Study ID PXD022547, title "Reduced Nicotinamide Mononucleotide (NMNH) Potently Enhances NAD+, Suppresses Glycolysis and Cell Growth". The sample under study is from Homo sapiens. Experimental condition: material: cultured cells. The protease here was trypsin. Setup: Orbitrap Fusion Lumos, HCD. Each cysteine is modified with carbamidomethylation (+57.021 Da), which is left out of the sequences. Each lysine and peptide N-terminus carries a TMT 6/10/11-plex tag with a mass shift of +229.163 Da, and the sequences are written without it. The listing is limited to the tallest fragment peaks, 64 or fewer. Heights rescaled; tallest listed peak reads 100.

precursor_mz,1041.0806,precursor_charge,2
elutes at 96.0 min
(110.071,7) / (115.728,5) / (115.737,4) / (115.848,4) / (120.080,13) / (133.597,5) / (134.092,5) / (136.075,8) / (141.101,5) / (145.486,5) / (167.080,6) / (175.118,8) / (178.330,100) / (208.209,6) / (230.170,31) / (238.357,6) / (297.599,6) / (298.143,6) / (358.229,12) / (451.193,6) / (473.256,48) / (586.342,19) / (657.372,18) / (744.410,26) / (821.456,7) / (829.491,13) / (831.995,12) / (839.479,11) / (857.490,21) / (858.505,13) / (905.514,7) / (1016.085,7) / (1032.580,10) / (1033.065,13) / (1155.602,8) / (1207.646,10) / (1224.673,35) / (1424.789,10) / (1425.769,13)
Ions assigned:
ion	m/z
y1	175.118
whole tag	230.170
b1	358.229
b2	473.256
b3	586.342
b4	657.372
b5	744.410
b6-H2O	839.479
b6	857.490
parent-NH3++	1032.580
y11-NH3	1207.646
y11	1224.673
y13	1424.789
Candidates, best first:
#1 QDLASLPAELINQIGNR: 90%
Chemical formula: C87[13C]4H154N25[15N]O29 | Calculated mass: 2080.1480 Da | Mass error: -0.6 ppm | Taxon: Homo sapiens | Neutral mass: 2080.147 Da | Order taken from the database: P7-N16